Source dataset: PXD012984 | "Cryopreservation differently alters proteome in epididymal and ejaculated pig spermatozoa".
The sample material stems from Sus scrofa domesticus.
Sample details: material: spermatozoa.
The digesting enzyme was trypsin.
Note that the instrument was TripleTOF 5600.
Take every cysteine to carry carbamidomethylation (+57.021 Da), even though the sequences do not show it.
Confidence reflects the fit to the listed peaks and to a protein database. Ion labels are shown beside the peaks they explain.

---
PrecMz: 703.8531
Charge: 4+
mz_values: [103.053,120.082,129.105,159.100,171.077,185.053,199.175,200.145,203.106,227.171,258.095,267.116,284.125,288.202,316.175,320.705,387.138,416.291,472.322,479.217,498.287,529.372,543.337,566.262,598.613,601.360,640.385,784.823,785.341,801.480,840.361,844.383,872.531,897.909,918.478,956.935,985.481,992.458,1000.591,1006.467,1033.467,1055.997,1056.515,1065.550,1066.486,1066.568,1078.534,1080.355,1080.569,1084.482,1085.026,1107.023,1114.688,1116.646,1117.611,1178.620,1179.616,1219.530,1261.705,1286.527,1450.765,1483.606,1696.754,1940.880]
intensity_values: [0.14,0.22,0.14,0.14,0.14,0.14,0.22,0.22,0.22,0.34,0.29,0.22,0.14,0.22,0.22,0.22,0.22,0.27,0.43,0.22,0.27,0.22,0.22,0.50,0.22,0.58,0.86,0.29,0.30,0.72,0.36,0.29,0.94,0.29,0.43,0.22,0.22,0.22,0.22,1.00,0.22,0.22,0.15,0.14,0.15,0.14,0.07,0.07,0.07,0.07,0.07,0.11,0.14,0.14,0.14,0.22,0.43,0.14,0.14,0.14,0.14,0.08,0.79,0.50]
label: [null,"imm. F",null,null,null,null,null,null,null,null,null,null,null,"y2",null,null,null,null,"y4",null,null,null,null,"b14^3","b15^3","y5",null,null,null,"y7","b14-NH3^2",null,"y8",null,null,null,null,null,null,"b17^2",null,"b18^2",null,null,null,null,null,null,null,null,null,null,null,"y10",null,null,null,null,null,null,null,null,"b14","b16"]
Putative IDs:
1) KGYFEDRRPSANCDPFAVTEALIR (90%)
PTMs: only the fixed ones | Calculated monoisotopic mass: 2811.3762 Da | Precursor mass error: +2.5 ppm | Matched intensity: 40% | Bond coverage: 8 of 23 | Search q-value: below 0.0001 | Observed mass: 2811.383 Da | Order taken from the database: K1-D14, A21-L22, I23-R24